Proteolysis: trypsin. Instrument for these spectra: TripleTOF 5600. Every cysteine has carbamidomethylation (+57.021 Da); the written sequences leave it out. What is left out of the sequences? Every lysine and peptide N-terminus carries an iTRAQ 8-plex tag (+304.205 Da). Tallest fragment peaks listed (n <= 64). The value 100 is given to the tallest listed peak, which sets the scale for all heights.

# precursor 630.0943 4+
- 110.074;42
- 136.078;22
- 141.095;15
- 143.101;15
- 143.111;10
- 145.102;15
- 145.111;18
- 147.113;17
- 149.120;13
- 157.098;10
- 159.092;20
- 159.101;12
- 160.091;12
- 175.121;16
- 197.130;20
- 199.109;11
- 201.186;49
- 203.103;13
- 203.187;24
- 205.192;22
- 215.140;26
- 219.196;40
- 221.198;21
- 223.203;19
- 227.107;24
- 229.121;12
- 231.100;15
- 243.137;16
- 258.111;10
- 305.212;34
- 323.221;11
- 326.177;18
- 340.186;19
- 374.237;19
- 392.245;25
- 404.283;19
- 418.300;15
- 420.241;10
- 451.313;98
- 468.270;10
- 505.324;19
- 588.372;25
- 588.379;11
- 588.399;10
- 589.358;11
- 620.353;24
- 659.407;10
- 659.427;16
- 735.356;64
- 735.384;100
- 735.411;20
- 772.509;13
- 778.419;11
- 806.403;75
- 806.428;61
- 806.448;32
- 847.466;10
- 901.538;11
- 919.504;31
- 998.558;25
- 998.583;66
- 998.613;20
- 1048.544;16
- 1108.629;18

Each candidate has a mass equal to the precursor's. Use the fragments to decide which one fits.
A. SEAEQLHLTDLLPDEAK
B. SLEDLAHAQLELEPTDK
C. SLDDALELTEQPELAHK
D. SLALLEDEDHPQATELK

Pick C, SLDDALELTEQPELAHK. For the b and y ions, the match counts are 2 for A, 3 for B, 14 for C and 3 for D.

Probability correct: 99%
Marked peaks: 451.31 y(1), 588.38 y(2), 659.41 y(3), 772.51 y(4), 901.54 y(5), 998.58 y(6), 735.41 y(10)++, 392.25 b(1), 505.32 b(2), 620.35 b(3), 735.38 b(4), 806.43 b(5), 919.50 b(6), 1048.54 b(7), 1108.63 y(7)-H2O, 847.47 y(12)-H2O++, 778.42 a(5), 340.19 internal PEL, 110.07 immonium H, 305.21 whole tag